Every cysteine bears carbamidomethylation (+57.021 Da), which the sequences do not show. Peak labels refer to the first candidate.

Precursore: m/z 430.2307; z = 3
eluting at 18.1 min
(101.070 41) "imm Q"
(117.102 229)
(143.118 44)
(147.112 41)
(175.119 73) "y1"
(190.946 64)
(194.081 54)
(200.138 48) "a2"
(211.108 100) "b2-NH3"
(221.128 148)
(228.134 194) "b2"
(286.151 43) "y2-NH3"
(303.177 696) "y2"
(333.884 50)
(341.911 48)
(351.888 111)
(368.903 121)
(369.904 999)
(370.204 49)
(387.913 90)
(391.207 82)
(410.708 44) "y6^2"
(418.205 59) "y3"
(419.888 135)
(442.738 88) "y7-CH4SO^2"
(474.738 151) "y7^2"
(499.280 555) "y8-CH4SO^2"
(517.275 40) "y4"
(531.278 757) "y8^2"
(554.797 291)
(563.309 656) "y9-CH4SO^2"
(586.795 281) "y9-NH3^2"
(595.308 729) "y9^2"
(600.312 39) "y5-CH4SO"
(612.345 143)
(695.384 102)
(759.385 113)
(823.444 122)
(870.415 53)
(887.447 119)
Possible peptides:
#1 VQLQRM[Oxidation]VDQR (confidence 0.99)
Error: -1.1 ppm | Measured neutral mass: 1287.670 Da | Order not fixed by the main ion series: R5-M6

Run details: Taxon: Homo sapiens. Digestion was done with trypsin. Ion dissociation was performed by HCD.